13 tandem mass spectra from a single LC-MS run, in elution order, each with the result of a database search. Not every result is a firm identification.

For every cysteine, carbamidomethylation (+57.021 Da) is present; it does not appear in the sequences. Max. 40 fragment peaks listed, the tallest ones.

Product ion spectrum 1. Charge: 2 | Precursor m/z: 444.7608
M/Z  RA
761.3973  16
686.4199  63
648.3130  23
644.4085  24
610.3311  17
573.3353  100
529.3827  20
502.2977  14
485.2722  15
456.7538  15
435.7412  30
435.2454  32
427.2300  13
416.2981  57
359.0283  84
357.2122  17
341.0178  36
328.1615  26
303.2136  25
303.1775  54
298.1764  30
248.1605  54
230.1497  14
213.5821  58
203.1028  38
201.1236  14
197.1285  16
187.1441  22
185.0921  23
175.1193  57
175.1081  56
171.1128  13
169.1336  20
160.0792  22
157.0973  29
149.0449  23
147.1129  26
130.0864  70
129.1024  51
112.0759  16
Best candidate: TTIAQQVK (secure)
Molecular formula: C38H69N11O13
Theoretical neutral mass: 887.5076 Da
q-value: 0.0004
From protein: Vesicle-fusing ATPase (NSF, P46459)
Residues: 692-699
Species: Homo sapiens
Measured neutral mass: 887.507 Da
Ions assigned:
y5: 573.3353
y1-17: 130.0864
y6: 686.4199
a2: 175.1081
y1-18: 129.1024
b2: 203.1028
b3-18: 298.1764
y1: 147.1129
internal AQQ: 328.1615
b2-18: 185.0921
y3-17: 357.2122
y4-17: 485.2722
y4: 502.2977
internal AQQV: 427.2300

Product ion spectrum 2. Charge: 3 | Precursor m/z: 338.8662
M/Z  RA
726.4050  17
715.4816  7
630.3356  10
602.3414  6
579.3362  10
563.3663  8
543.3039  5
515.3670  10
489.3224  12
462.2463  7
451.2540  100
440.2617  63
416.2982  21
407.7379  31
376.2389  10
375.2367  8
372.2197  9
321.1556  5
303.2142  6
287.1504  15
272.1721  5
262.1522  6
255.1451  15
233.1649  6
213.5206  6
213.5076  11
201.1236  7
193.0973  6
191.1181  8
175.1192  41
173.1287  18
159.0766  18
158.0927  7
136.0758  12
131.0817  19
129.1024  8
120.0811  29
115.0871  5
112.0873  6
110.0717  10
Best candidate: LSAFRPAPR (secure)
Molecular formula: C46H75N15O11
Theoretical neutral mass: 1013.5770 Da
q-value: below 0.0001
From protein: Pyrroline-5-carboxylate reductase 1, mitochondrial (PYCR1, P32322)
Residues: 108-116
Species: Homo sapiens
Measured neutral mass: 1013.577 Da
Ions assigned:
y8^2: 451.2540
y4: 440.2617
y1: 175.1192
y7^2: 407.7379
imm F: 120.0811
internal SA-28: 131.0817
internal SA: 159.0766
a2: 173.1287
y2-17: 255.1451
y5-17: 579.3362
internal SAFR: 462.2463
b2: 201.1236
y1-17: 158.0927
imm R-17: 112.0873
y2: 272.1721

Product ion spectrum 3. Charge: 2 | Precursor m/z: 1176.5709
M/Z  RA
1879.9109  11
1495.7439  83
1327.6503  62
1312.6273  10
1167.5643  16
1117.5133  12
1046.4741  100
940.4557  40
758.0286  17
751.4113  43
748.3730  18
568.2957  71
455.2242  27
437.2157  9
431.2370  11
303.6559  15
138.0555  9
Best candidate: GGVGTTPASEPAPLAPHEDHQQR (probable)
Molecular formula: C99H154N32O35
Theoretical neutral mass: 2351.1254 Da
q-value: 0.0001
From protein: Calmin (CLMN, Q96JQ2)
Residues: 803-825
Species: Homo sapiens
Measured neutral mass: 2351.127 Da
Ions assigned:
y8: 1046.4741
y13: 1495.7439
y4: 568.2957
y11: 1327.6503
y17^2: 940.4557
b6-18: 455.2242
y13^2: 748.3730
prec-18^2: 1167.5643
y9: 1117.5133
y17: 1879.9109
y3: 431.2370

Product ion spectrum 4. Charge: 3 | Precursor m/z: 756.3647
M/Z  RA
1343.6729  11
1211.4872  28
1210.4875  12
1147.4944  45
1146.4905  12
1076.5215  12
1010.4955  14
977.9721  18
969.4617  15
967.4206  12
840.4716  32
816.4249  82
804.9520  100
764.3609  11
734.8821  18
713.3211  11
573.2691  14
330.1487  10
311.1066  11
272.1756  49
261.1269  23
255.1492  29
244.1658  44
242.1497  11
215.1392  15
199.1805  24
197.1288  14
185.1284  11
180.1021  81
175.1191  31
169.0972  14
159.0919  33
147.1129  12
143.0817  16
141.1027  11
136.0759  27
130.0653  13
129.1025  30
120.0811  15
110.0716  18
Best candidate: IM[Oxidation]SVDYQASFVGHPPGSAYPK (probable)
Molecular formula: C103H151N25O31S
Theoretical neutral mass: 2266.0729 Da
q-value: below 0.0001
From protein: Guanine nucleotide exchange protein SMCR8 (SMCR8, Q8TEV9)
Residues: 94-114
Species: Homo sapiens
Measured neutral mass: 2266.072 Da
Ions assigned:
y8: 816.4249
y2: 244.1658
y1-18: 129.1025
imm Y: 136.0759
b2: 261.1269
imm H: 110.0716
imm F: 120.0811
internal PPGSAY: 573.2691
b2-64: 197.1288
y1: 147.1129
y13: 1343.6729
b3-18: 330.1487

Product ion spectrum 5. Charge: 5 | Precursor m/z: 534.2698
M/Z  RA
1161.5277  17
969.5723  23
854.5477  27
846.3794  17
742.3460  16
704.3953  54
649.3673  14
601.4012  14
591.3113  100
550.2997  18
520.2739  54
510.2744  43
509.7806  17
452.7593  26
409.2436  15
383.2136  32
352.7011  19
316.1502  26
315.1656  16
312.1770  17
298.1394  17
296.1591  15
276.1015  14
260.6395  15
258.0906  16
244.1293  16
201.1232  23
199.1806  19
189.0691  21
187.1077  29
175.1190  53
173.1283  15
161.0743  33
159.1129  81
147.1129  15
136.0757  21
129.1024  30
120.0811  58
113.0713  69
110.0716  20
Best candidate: no confident match
Measured neutral mass: 2666.313 Da

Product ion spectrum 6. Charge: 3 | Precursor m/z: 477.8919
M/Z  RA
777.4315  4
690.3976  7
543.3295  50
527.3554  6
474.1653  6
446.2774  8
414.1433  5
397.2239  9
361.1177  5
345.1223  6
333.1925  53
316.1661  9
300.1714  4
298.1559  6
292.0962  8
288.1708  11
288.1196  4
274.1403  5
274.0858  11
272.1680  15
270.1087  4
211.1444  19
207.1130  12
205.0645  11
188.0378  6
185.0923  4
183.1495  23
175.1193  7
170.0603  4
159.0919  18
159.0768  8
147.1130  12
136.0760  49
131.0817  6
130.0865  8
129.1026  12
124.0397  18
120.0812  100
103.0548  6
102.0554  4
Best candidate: GM[Oxidation]SAEYSFPIWK (secure)
Molecular formula: C67H94N14O19S
Theoretical neutral mass: 1430.6540 Da
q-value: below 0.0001
From protein: Sorting and assembly machinery component 50 homolog (SAMM50, Q9Y512)
Residues: 210-221
Species: Homo sapiens
Measured neutral mass: 1430.654 Da
Ions assigned:
imm F: 120.0812
y2: 333.1925
y4: 543.3295
imm Y: 136.0760
internal PI-28: 183.1495
internal PI: 211.1444
imm W: 159.0919
y4^2: 272.1680
y1: 147.1130
y1-18: 129.1026
b3-18: 274.0858
b2: 205.0645
y2-17: 316.1661
internal PIW: 397.2239
internal SA: 159.0768
b3: 292.0962
y3: 446.2774
y1-17: 130.0865
y5: 690.3976
internal SA-28: 131.0817
b5-18: 474.1653
b4-18: 345.1223
internal SAE: 288.1196
internal IW: 300.1714
y6: 777.4315
imm E: 102.0554
internal SAE-18: 270.1087

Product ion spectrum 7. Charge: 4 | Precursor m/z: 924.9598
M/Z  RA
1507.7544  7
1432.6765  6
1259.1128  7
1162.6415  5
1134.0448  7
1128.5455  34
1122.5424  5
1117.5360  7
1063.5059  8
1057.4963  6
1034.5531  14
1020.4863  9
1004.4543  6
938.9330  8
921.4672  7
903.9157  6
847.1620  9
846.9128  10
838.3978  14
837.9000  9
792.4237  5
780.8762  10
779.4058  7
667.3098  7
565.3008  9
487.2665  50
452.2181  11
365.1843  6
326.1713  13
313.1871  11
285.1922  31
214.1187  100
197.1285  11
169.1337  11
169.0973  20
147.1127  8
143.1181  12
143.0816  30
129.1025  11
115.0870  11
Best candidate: unassigned
Measured neutral mass: 3695.810 Da

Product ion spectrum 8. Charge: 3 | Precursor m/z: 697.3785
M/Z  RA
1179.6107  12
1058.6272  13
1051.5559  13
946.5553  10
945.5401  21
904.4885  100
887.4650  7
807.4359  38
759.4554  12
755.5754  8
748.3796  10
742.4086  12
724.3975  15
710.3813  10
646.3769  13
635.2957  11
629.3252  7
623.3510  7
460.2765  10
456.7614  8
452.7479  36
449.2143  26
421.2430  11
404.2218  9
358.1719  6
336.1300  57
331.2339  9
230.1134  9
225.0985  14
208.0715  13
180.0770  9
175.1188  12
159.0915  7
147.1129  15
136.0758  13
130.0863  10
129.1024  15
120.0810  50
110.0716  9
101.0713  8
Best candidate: no reliable match
Measured neutral mass: 2089.114 Da

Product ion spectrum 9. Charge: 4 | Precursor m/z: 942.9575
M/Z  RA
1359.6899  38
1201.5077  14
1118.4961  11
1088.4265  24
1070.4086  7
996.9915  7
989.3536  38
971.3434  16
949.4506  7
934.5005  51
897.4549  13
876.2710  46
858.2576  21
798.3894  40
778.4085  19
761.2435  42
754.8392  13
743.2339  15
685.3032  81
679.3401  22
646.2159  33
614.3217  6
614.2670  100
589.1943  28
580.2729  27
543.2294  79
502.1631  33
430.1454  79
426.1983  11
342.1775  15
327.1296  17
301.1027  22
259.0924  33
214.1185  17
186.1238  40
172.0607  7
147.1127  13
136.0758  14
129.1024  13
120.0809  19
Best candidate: NVQAEEM[Oxidation]VEFSSGLKGMSLNLEPDNVGVVVFGNDK (outside chance); alternatively NVQAEEMVEFSSGLKGM[Oxidation]SLNLEPDNVGVVVFGNDK (outside chance)
The peaks do not settle the modification site.
Measured neutral mass: 3767.801 Da
Ions assigned (top candidate):
y9: 934.5005
a2: 186.1238
y13: 1359.6899
y5: 580.2729
y6: 679.3401
imm F: 120.0809
y7: 778.4085
internal PDN: 327.1296
b2: 214.1185
b3: 342.1775
y1: 147.1127
y1-18: 129.1024
internal PDNV: 426.1983

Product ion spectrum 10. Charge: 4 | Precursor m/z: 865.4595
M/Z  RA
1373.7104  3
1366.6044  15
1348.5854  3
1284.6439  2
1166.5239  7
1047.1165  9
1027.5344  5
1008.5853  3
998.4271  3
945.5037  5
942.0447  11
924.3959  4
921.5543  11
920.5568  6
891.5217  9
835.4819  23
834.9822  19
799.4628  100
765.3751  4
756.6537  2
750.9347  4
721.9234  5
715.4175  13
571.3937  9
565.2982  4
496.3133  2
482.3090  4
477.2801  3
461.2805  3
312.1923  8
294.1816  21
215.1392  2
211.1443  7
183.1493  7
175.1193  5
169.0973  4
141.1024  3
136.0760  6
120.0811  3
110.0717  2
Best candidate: EAPAGPLEEDDLEPLTLAPAPAPRPPQDLIGLR (probable)
Molecular formula: C154H248N40O50
Theoretical neutral mass: 3457.8093 Da
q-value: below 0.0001
From protein: Symplekin (SYMPK, Q92797)
Residues: 1110-1142
Species: Homo sapiens
Measured neutral mass: 3457.809 Da
Ions assigned:
y15^2: 799.4628
y16^2+i: 835.4819
internal PLT-18: 294.1816
y16^2: 834.9822
b13: 1366.6044
y13^2: 715.4175
y18^2: 942.0447
y20^2: 1047.1165
y5: 571.3937
y17^2: 891.5217
internal PLT: 312.1923
internal PL-28: 183.1493
internal PL: 211.1443
y1: 175.1193
internal AP: 169.0973
b8: 765.3751
y14^2: 750.9347
internal PAGPLE: 565.2982
internal AP-28: 141.1024
y13^3: 477.2801
b13-18: 1348.5854
y9: 1008.5853
internal PLTLA: 496.3133
internal LT: 215.1392

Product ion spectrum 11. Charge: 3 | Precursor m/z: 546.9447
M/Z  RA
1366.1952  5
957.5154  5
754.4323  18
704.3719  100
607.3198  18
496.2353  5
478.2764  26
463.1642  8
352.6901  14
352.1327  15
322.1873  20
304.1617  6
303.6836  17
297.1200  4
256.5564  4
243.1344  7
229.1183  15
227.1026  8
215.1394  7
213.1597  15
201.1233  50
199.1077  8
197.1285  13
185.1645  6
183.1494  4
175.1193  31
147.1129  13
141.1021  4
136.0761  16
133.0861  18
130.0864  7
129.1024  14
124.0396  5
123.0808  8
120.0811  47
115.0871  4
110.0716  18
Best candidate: DLIEFGM[Oxidation]IPEFVGR (probable)
Molecular formula: C75H115N17O22S
Theoretical neutral mass: 1637.8123 Da
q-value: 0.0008
Measured neutral mass: 1637.812 Da
Ions assigned:
y6: 704.3719
a2: 201.1233
imm F: 120.0811
y1: 175.1193
y4: 478.2764
y5: 607.3198
b2: 229.1183
internal FGM[Oxidation]: 352.1327
y6^2: 352.6901
internal PE-28: 199.1077
internal PE: 227.1026
internal IE: 243.1344
internal IE-28: 215.1394
y5^2: 304.1617
y9-64: 957.5154

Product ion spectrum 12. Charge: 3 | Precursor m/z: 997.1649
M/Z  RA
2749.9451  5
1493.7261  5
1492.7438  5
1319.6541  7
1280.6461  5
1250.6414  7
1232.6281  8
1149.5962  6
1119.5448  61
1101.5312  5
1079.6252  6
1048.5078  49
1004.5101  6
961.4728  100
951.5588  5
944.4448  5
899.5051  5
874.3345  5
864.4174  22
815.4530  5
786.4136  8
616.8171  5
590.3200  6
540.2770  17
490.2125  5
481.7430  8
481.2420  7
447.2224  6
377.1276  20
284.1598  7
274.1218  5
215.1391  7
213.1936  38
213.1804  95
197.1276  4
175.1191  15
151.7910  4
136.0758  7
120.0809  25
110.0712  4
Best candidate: TLSYPQTNVFVICFSIASPPSYENVR (probable)
Molecular formula: C136H205N33O41S
Theoretical neutral mass: 2988.4691 Da
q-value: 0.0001
From protein: Rho-related GTP-binding protein RhoG (RHOG, P84095)
Residues: 69-94
Species: Homo sapiens
Measured neutral mass: 2988.473 Da
Ions assigned:
y8: 961.4728
y10: 1119.5448
y9: 1048.5078
imm F: 120.0809
y7: 864.4174
internal PQTNV: 540.2770
y1: 175.1191
y11: 1232.6281
y8^2+i: 481.7430
b3-18: 284.1598
b2: 215.1391
imm Y: 136.0758
y8^2: 481.2420
b11: 1250.6414
y12: 1319.6541
b4-18: 447.2224
b9: 1004.5101
y10-18: 1101.5312
y8-17: 944.4448
y11^2: 616.8171
internal IC: 274.1218
b2-18: 197.1276

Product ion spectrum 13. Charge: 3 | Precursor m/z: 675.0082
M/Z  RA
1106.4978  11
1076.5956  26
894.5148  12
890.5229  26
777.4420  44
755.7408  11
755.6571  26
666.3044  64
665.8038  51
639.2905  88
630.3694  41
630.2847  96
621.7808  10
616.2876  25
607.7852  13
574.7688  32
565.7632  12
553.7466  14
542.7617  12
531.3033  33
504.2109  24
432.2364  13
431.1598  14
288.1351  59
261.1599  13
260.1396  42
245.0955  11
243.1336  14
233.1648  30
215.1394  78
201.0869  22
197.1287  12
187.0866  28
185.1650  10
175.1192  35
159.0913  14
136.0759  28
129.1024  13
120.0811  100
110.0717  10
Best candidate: TWITNSPM[Oxidation]ADLFVVWAR (secure)
Molecular formula: C94H139N23O25S
Theoretical neutral mass: 2022.0033 Da
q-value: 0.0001
From protein: Glutaryl-CoA dehydrogenase, mitochondrial (GCDH, Q92947)
Residues: 211-227
Species: Homo sapiens
Measured neutral mass: 2022.003 Da
Ions assigned:
imm F: 120.0811
b2: 288.1351
y6: 777.4420
a2: 260.1396
y5: 630.3694
y1: 175.1192
y4: 531.3033
y7: 890.5229
y9: 1076.5956
internal PM[Oxidation]AD: 431.1598
imm W: 159.0913
y3: 432.2364

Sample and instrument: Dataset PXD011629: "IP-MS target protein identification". Experimental condition: material: SDS-PAGE gel band of immunoprecipitate; treatment: immunoprecipitation with monoclonal antibody; extract: antibody pull-down, in-gel digest. Protease: trypsin. How were the ions fragmented? By HCD.